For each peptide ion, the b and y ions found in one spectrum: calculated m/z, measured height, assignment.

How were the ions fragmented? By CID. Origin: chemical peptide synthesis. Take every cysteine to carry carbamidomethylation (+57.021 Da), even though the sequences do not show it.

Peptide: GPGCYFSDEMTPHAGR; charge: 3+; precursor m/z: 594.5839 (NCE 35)
175.119 23 y1
212.103 62 b3
220.622 76 y4++
232.140 56 y2
269.148 188 y5++
303.178 127 y3
319.672 65 y6++
372.134 155 b4
385.192 52 y7++
440.236 220 y4
449.714 134 y8++
507.227 175 y9++
535.197 194 b5
537.289 999 y5
550.743 356 y10++
624.277 580 y11++
638.337 212 y6
682.265 129 b6
705.809 795 y12++
740.287 84 b13++
769.297 178 b7
769.377 178 y7
775.806 104 b14++
785.824 296 y13++
804.316 39 b15++
814.335 726 y14++
862.861 19 y15++
884.324 140 b8
898.420 47 y8
1013.367 182 b9
1013.447 182 y9
1100.479 36 y10
1144.407 85 b10
1245.455 59 b11
1247.547 16 y11
1342.508 1 b12
1410.611 1 y12

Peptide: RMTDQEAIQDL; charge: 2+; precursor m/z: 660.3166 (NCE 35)
247.129 133 y2
288.149 14 b2
375.187 315 y3
381.166 7 b6++
389.197 37 b3
416.685 77 b7++
473.227 256 b8++
488.271 155 y4
504.223 54 b4
537.256 264 b9++
559.309 91 y5
594.769 963 b10++
632.282 643 b5
688.351 41 y6
761.325 131 b6
816.410 33 y7
832.362 390 b7
931.437 26 y8
945.446 999 b8
1032.484 6 y9
1073.504 293 b9
1163.525 4 y10
1188.531 37 b10

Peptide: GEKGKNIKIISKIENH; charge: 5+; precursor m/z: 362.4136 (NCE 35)
156.077 237 y1
158.087 5 b3++
167.432 4 b5+++
187.071 120 b2
200.085 69 y3++
205.447 22 b6+++
214.119 11 y5+++
243.129 31 y6+++
243.141 31 b7+++
250.645 65 b5++
256.627 230 y4++
270.120 111 y2
280.824 86 y7+++
285.840 214 b8+++
307.666 66 b6++
315.166 45 b3
318.519 798 y8+++
320.674 135 y5++
323.534 425 b9+++
364.190 1 y6++
364.208 1 b7++
372.188 73 b4
390.240 84 b11+++
398.912 351 y10+++
399.162 351 y3
420.732 999 y7++
428.256 654 b8++
432.938 157 b12+++
436.926 276 y11+++
470.633 89 b13+++
477.274 691 y8++
479.624 22 y12+++
484.798 142 b9++
498.631 166 y13+++
500.283 93 b5
512.246 259 y4
513.647 106 b14+++
541.322 209 y9++
541.330 209 y14+++
541.340 209 b10++
551.661 11 b15+++
584.856 93 b11++
614.326 30 b6
640.341 42 y5
705.446 2 b13++
727.373 259 y6
727.410 259 b7
747.444 1 y13++
840.457 5 y7
855.505 2 b8

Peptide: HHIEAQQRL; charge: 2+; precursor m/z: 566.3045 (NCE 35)
259.130 24 b4++
275.125 466 b2
288.203 26 y2
308.182 2 y5++
388.209 85 b3
416.262 20 y3
422.707 1 b7++
497.775 992 y8++
500.757 106 b8++
517.252 77 b4
544.320 60 y4
588.289 23 b5
615.357 131 y5
716.347 24 b6
744.400 410 y6
844.406 16 b7
857.484 999 y7
994.543 85 y8

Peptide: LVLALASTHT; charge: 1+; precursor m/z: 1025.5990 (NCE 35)
326.244 29 b3
358.172 36 y3
397.281 93 b4
445.204 168 y4
510.365 116 b5
516.241 163 y5
581.402 302 b6
629.325 135 y6
668.434 104 b7
700.362 181 y7
769.482 109 b8
813.446 201 y8
906.541 999 b9
912.515 25 y9

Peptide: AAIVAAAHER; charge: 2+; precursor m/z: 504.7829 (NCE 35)
143.081 4 b2
175.119 40 y1
256.166 275 b3
292.151 29 y5++
304.162 94 y2
327.670 245 y6++
353.206 7 b8++
355.234 145 b4
377.204 359 y7++
426.271 130 b5
433.746 530 y8++
441.220 224 y3
469.264 146 y9++
497.308 69 b6
512.258 294 y4
568.345 57 b7
583.295 600 y5
654.332 999 y6
705.404 80 b8
753.400 464 y7
834.447 68 b9
866.484 50 y8
937.521 1 y9

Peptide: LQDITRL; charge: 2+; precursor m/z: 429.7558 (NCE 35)
132.102 3 y1
242.150 337 b2
288.203 23 y2
309.184 1 y5++
357.177 96 b3
364.208 157 b6++
373.214 67 y6++
389.251 93 y3
470.261 30 b4
502.335 104 y4
571.309 6 b5
617.362 999 y5
727.410 17 b6
745.420 33 y6

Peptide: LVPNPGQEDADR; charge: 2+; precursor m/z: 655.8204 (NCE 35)
213.160 6 b2
290.146 1 y2
361.183 2 y3
424.255 3 b4
444.196 4 y8++
476.210 3 y4
501.218 1 y9++
521.308 1 b5
549.744 999 y10++
578.330 1 b6
599.278 4 y11++
605.253 3 y5
706.388 1 b7
733.311 2 y6
790.333 1 y7
835.431 2 b8
887.385 34 y8
950.458 2 b9
1001.428 2 y9
1021.495 1 b10
1098.481 46 y10
1136.522 2 b11